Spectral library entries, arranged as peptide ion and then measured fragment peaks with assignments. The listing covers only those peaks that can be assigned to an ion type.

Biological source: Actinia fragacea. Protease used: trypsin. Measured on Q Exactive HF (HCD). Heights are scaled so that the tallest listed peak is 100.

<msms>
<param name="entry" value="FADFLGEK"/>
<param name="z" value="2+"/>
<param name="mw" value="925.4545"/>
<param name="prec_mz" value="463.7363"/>
<mass>102.056 120.081 129.103 130.087 143.118 147.113 159.077 171.113 187.072 191.118 219.113 235.108 258.145 263.102 276.156 333.177 334.141 446.261 593.332 708.356 779.393</mass>
<abundance>4 100 21 6 22 15 2 2 2 19 6 3 4 4 2 11 7 6 7 18 15</abundance>
<annotation>"imm E" "imm F" "y1-H2O" "y1-NH3" "int. LG-CO" "y1" "int. AD-CO" "int. LG" "int. AD" "a2" "b2" "int. DF-CO" "y2-H2O" "int. DF" "y2" "y3" "b3" "y4" "y5" "y6" "y7"</annotation>
</msms>
Est. probability: 99%

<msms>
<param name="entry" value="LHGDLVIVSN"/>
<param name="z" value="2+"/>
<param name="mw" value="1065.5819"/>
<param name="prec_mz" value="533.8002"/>
<mass>110.072 133.061 159.113 185.165 187.108 202.083 203.067 213.160 220.093 223.156 251.151 286.140 301.151 308.172 310.115 319.161 385.208 423.199 508.288 536.283 607.357 617.344 635.352 720.442 748.435 847.503</mass>
<abundance>16 100 5 7 13 12 61 7 96 4 19 5 6 4 7 8 6 25 9 29 18 5 98 12 60 10</abundance>
<annotation>"imm H" "y1" "int. VS-CO" "int. LV-CO" "int. VS" "y2-H2O" "y2-NH3" "int. LV" "y2" "a2" "b2" "int. GDL" "y3-H2O" "b3" "int. HGD" "y3" "int. GDLV" "b4" "a5" "b5" "a6" "b6-H2O" "b6" "a7" "b7" "b8"</annotation>
</msms>
Est. probability: 99%